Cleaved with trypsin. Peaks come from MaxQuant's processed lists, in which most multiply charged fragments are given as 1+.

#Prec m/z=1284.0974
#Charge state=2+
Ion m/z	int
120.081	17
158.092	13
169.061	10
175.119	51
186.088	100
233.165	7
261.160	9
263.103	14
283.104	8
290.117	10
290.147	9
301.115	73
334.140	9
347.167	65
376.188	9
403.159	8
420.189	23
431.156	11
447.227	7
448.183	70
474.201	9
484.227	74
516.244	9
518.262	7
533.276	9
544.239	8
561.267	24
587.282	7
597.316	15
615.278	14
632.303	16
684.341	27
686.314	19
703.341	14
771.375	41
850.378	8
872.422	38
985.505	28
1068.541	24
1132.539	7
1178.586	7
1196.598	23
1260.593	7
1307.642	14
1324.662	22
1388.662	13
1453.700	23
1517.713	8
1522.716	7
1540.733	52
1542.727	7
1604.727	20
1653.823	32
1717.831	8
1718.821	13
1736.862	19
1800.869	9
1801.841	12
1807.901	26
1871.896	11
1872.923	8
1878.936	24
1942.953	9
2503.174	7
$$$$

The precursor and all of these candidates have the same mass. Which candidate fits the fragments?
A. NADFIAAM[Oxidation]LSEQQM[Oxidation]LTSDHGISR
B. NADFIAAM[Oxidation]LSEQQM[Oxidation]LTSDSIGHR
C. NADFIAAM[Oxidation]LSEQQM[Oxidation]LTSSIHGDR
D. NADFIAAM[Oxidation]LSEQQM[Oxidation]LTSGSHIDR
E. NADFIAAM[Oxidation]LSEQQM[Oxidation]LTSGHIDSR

C - NADFIAAM[Oxidation]LSEQQM[Oxidation]LTSSIHGDR. The matched b and y ions number 18 for A, 18 for B, 22 for C, 19 for D and 18 for E.

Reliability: 0.99
Marked peaks:
y1	175.119
y2	290.147
y3	347.167
y4	484.227
y5	597.316
y6	684.341
y7	771.375
y8	872.422
y9	985.505
y10	1132.539
y11	1260.593
y12	1388.662
y13	1517.713
y14	1604.727
y15	1717.831
b2	186.088
b3	301.115
b4	448.183
b5	561.267
b6	632.303
b7	703.341
b8	850.378
y10-CH4SO	1068.541
y11-CH4SO	1196.598
y12-CH4SO	1324.662
y13-CH4SO	1453.700
y14-CH4SO	1540.733
y15-CH4SO	1653.823
y17-CH4SO	1871.896
b2-NH3	169.061
b3-H2O	283.104
b4-NH3	431.156
b5-NH3	544.239
b6-NH3	615.278
b7-NH3	686.314
a2	158.092
a4	420.189
a5	533.276
int FI-CO	233.165
int FI	261.160
int DF	263.103
int AAM[Oxidation]	290.117
int ADF	334.140
int DFI	376.188
int ADFI	447.227
Imm-F	120.081
y15 iso1	1718.821